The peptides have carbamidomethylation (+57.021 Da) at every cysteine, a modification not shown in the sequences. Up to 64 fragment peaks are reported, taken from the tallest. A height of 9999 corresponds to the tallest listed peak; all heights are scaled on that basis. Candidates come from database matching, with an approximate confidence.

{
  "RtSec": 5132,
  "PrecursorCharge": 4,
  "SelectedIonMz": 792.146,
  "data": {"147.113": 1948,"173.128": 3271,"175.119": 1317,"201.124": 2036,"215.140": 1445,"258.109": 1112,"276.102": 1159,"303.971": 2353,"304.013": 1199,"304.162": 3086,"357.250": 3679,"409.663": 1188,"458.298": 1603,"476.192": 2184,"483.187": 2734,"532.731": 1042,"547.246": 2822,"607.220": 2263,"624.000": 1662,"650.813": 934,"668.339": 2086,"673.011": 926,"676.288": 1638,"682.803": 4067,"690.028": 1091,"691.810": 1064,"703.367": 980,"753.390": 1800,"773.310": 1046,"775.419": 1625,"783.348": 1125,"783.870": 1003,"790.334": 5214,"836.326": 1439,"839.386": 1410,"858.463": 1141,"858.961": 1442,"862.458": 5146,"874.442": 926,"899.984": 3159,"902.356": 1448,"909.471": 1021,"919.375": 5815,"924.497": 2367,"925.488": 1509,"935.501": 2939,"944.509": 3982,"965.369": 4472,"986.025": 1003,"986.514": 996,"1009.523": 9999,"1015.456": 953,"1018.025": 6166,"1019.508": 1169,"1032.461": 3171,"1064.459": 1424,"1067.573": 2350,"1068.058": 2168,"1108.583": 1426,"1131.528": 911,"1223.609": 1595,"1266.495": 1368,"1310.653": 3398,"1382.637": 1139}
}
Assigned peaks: 1018.025 b18++ | 919.375 y8+ | 790.334 y7+ | 944.509 b17++ | 173.128 int(SL-CO) | 1032.461 y9+ | 899.984 b16-H2O++ | 304.162 y2+ | 935.501 b17-H2O++ | 547.246 y5+ | 201.124 int(SL) | 753.390 b13++ | 676.288 y6+ | 902.356 y8-NH3+ | 215.140 b2+ | 858.961 b15++ 13C | 175.119 y1+ | 276.102 int(QM[Oxidation]) | 858.463 b15++ | 258.109 int(EAG) | 773.310 y7-NH3+ | 1131.528 y10+
Plausible peptides:
* TILQM[Oxidation]SLDHHIVTPLTAM[Oxidation]VIENEAGDER (confidence 90%)
Modified residues: oxidation on M5 and oxidation on M18 | Formula: C134H221N37O47S2 | Monoisotopic mass: 3164.5482 Da | Backbone bonds with an ion: 12 of 27 | Neutral mass: 3164.555 Da | Order taken from the database: T1-I2, L3-T13, P14-L15, T16-A17, A24-D26

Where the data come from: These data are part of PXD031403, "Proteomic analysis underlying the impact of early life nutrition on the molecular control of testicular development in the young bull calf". The specimen is from Bos taurus. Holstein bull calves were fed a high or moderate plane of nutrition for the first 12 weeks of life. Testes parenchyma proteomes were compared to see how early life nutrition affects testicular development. Experimental condition: material: testes parenchyma. Proteins were proteolysed with trypsin. Recorded with HCD fragmentation (instrument: Q Exactive).